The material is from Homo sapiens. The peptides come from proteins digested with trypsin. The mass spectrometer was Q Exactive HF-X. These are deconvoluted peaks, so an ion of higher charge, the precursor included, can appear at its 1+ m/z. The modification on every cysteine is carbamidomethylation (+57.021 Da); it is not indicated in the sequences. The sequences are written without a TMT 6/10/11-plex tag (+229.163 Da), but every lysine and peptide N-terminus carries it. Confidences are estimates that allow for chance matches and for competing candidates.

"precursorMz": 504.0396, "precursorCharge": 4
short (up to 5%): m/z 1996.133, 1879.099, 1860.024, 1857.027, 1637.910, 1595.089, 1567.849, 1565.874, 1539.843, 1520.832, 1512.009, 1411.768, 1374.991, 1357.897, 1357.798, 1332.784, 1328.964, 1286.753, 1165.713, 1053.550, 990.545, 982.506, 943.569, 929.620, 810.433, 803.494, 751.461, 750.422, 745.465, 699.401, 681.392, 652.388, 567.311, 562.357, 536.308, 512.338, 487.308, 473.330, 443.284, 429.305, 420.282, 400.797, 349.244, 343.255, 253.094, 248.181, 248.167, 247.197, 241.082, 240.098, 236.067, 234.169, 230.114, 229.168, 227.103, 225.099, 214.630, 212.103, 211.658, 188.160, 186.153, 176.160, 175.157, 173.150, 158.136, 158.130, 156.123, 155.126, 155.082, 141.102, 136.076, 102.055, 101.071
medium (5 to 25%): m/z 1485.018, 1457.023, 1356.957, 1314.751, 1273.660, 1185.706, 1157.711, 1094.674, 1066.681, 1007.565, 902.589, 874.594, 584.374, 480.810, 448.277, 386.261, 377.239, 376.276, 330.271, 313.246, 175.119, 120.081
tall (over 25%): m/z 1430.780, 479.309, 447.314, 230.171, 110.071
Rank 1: FAPKGPEEDHKA [0.99]
Mods: only the fixed ones; Precursor error: -0.3 ppm; Intensity explained: 50%; From protein: Ubiquinol-cytochrome c reductase complex assembly factor 2 (UQCC2, Q9BRT2); Residues: 115-126; Taxon: Homo sapiens; Neutral mass: 2012.129 Da; Order not shown by the fragments: P3-K4, G5-E7, K11-A12
Fragment ions:
- Imm-E, 102.055
- Imm-H, 110.071
- Imm-F, 120.081
- cleaved tag, 230.171
- a1, 349.244
- b1, 377.239
- a2, 420.282
- y2-H2O, 429.305
- b4-NH3(2+), 443.284
- y2, 447.314
- b2, 448.277
- internal PKG, 512.338
- y3, 584.374
- y4-H2O, 681.392
- y4, 699.401
- y5-H2O, 810.433
- a4, 874.594
- b4, 902.589
- a7, 1157.711
- b7, 1185.706
- a8, 1286.753
- b8, 1314.751
- b9-H2O, 1411.768
- y10, 1565.874